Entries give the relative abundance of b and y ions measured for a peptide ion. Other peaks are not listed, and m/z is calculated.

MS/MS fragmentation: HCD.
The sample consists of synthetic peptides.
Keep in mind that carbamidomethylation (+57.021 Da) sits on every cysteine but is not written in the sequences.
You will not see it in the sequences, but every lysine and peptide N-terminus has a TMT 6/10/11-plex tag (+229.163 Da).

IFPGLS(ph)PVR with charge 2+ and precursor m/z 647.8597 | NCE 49
175.12	90% "y1"
274.19	3% "y2"
343.25	100% "b1"
371.24	39% "y3"
490.32	65% "b2"
587.38	2% "b3"
644.40	39% "b4"
757.48	4% "b5"

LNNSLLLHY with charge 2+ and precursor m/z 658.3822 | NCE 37
182.08	1% "y1"
319.14	52% "y2"
343.25	5% "b1"
432.22	4% "y3"
457.30	5% "b2"
545.31	6% "y4"
567.85	3% "b8^2"
571.34	10% "b3"
658.37	62% "b4"
771.46	90% "b5"
884.54	100% "b6"
997.62	41% "b7"

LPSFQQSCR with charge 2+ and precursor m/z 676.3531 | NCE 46
175.12	64% "y1"
335.15	19% "y2"
343.25	100% "b1"
422.18	18% "y3"
440.31	9% "b2"
527.34	57% "b3"
550.24	12% "y4"
674.41	20% "b4"
678.30	8% "y5"
802.47	9% "b5"
825.37	12% "y6"
912.40	16% "y7"
1009.45	43% "y8"

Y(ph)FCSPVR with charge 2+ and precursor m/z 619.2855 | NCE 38
175.12	100% "y1"
274.19	4% "y2"
371.24	32% "y3"
458.27	17% "y4"
473.20	26% "b1"
618.30	10% "y5"
620.27	25% "b2"
765.37	18% "y6"
780.30	21% "b3"
867.33	41% "b4"
964.38	3% "b5"
1063.45	20% "b6"

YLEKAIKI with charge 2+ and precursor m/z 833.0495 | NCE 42
393.23	100% "b1"
489.36	76% "y2"
496.81	5% "b4^2"
506.32	41% "b2"
515.87	9% "y5^2"
532.33	19% "b5^2"
580.39	13% "y6^2"
588.87	10% "b6^2"
602.44	38% "y3"
635.36	62% "b3"
636.94	11% "y7^2"
673.48	37% "y4"
767.50	12% "b7^2"
992.62	66% "b4"
1030.74	15% "y5"
1063.66	61% "b5"
1159.78	19% "y6"
1176.74	26% "b6"
1272.87	13% "y7"

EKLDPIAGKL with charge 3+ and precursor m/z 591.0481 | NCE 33
415.28	1% "b3^2"
472.79	100% "b4^2"
521.32	1% "b5^2"
546.38	2% "y3"
577.86	3% "b6^2"
613.38	1% "b7^2"
617.42	4% "y4"
827.56	18% "y6"
829.55	1% "b3"